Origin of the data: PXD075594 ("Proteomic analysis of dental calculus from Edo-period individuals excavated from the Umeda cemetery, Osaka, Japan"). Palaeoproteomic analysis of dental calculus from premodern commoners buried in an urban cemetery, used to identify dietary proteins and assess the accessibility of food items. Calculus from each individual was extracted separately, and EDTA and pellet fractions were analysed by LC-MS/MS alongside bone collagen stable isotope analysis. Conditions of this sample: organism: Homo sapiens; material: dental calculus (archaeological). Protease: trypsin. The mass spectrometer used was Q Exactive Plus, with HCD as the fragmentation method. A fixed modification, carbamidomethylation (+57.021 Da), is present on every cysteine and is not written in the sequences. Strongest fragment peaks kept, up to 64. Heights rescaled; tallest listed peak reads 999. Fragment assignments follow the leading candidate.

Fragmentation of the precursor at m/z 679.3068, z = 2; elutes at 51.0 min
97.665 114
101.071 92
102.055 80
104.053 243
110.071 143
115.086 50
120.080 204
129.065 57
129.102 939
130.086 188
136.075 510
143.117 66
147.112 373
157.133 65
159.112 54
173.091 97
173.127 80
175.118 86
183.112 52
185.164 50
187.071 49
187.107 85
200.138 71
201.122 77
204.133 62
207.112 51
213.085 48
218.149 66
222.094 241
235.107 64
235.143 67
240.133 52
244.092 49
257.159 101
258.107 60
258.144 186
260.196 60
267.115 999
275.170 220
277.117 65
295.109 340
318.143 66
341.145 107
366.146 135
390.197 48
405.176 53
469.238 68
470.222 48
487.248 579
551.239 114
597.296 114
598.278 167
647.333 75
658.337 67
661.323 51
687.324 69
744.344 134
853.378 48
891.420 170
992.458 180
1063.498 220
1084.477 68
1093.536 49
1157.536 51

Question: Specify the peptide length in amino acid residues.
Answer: Residues: 11.

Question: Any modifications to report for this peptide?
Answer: No, none to report.

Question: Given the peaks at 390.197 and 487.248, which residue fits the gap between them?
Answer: The distance between the peaks is 97.051, which fits the residue mass of proline (P), 97.053.

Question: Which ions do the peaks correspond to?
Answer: {"imm Q": 101.071, "imm E": 102.055, "imm M": 104.053, "imm F": 120.080, "y1-H2O+": 129.102, "y1-NH3+": 130.086, "imm Y": 136.075, "y1+": 147.112, "internal-AT": 173.091, "internal-YA-CO": 207.112, "internal-PD": 213.085, "internal-YA": 235.107, "internal-DQ": 244.092, "y2-H2O+": 257.159, "internal-EQ": 258.107, "y2-NH3+": 258.144, "a2+": 267.115, "y2+": 275.170, "internal-FE": 277.117, "b2+": 295.109, "internal-QPD": 341.145, "b3+": 366.146, "y3+": 390.197, "internal-FEQ": 405.176, "y4-H2O+": 469.238, "y4-NH3+": 470.222, "y4+": 487.248, "y5-H2O+": 597.296, "y5-NH3+": 598.278, "y6+": 744.344, "y7+": 891.420, "y8+": 992.458, "y9+": 1063.498}

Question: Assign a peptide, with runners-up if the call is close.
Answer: MYATFEQPDQK
Assignment confidence: secure
Not ruled out: none in contention

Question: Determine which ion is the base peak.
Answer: m/z 267.115 corresponds to a2+, i.e. the first 2 residues (MY), charge 1+, minus CO.

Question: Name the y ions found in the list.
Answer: y1, y2, y3, y4, y6, y7, y8 and y9.

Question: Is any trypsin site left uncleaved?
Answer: None.